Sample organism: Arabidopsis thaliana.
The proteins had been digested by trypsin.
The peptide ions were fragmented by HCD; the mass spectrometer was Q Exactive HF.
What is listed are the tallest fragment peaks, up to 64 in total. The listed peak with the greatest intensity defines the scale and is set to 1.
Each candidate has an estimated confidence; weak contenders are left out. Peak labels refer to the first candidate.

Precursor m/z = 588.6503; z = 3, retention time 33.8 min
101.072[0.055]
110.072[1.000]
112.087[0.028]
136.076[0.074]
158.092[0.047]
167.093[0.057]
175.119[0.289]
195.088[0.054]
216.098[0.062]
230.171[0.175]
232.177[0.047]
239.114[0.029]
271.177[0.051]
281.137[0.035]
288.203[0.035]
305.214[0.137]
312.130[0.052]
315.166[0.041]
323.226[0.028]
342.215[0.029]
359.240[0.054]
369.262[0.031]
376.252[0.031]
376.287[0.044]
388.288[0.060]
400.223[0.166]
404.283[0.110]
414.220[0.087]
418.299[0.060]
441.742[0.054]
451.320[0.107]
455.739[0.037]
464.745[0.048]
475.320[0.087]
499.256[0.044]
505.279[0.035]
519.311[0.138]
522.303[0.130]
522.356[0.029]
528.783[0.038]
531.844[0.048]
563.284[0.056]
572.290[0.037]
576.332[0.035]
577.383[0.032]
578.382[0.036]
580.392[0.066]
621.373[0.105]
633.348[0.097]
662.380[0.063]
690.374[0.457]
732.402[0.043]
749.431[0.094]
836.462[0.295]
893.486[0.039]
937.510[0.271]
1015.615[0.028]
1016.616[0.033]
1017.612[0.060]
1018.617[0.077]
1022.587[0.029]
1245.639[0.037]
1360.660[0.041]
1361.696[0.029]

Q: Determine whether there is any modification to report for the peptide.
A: Yes. Modification(s): a TMTpro tag on the N-terminus and deamidation on N2.

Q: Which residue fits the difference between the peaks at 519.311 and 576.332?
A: The distance between the peaks is 57.021, which fits the residue mass of glycine (G), 57.021.

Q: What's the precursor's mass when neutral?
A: The m/z less the proton mass (1.00728), all multiplied by 3, is 1762.929 Da.

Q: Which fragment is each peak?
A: 175.119 (y1 +R); 288.203 (y2 +I); 359.240 (y3 +A); 522.303 (y4 +Y); 621.373 (y5 +V); 749.431 (y6 +Q); 836.462 (y7 +S); 937.510 (y8 +T); 1245.639 (y12); 1360.660 (y13 +N(deam)); 404.283 (b1 +(tmtpro)-V); 519.311 (b2 +N(deam)); 576.332 (b3 +G); 633.348 (b4 +G); 690.374 (b5 +G); 414.220 (b6²⁺ +H); 464.745 (b7²⁺ +T); 572.290 (b9²⁺ +SQ); 158.092 (y1-NH3); 271.177 (y2-NH3); 342.215 (y3-NH3); 505.279 (y4-NH3); 732.402 (y6-NH3); 528.783 (y9-H2O²⁺); 455.739 (b7-H2O²⁺); 499.256 (b8-H2O²⁺); 563.284 (b9-H2O²⁺); 376.287 (a1); 662.380 (a5); 167.093 (internal GH-CO); 195.088 (internal GH); 216.098 (internal SQ); 239.114 (internal HT); 315.166 (internal SQV); 101.072 (imm(Q)); 110.072 (imm(H)); 112.087 (imm(R-NH3)); 136.076 (imm(Y)); 305.214 (intact tag)

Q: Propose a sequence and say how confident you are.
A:
#1 (tmtpro)-VN(deam)GGGHTSQVYAIR - 99%

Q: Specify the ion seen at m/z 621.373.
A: m/z 621.373 is assigned as y5, that is, the last 5 residues (VYAIR), charge 1+.

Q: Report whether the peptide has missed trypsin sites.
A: None.